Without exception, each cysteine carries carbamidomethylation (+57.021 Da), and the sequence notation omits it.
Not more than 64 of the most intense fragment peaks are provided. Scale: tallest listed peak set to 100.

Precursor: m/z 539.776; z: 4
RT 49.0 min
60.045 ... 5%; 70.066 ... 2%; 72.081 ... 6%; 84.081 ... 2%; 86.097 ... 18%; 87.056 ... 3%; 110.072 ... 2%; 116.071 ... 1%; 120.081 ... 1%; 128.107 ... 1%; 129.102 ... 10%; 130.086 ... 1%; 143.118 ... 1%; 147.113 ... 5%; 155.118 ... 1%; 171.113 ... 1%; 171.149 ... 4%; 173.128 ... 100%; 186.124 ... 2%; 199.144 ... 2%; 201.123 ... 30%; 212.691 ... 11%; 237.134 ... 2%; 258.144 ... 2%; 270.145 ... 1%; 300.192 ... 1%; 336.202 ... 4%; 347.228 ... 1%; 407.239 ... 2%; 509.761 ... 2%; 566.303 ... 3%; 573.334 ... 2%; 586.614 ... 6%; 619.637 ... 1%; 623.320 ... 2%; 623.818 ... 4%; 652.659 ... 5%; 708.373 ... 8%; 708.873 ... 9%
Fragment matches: 147.113 = y1 +K, 347.228 = y3 +SL, 509.761 = y10(2+), 566.303 = y11(2+) +L, 623.818 = y12(2+) +D, 586.614 = y17(3+), 619.637 = y18(3+) +V, 652.659 = y19(3+) +V, 201.123 = b2 +SL, 300.192 = b3 +V, 129.102 = y1-H2O, 130.086 = y1-NH3, 60.045 = a1, 173.128 = a2, 143.118 = int LG-CO, 171.113 = int LG, 171.149 = int VV-CO, 186.124 = int GK, 199.144 = int VV, 237.134 = int VH, 336.202 = int VVH, 407.239 = int VVHA, 72.081 = immonium V, 84.081 = immonium K-NH3, 86.097 = immonium L/I, 87.056 = immonium N, 110.072 = immonium H
Sequence: SLVVHASTDDLGKGGNEESLK
Match probability: 90%
Lower-ranked matches: nothing close
PTMs: none; Molecular formula: C90H150N26O35; Monoisotopic mass: 2155.0757 Da; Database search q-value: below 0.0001; From protein: Superoxide dismutase [Cu-Zn] (SOD1, J9VLJ9); Precursor neutral mass: 2155.075 Da

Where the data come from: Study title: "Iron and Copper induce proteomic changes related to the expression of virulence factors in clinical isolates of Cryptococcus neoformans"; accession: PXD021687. In terms of species, the sample is from Cryptococcus neoformans VNI. The sample: strain: clinical isolate 2807 (VNI); material: cytoplasmic protein extract of yeast cells; medium: minimal medium. Peptides were generated by digestion with trypsin. The data come from Q Exactive HF.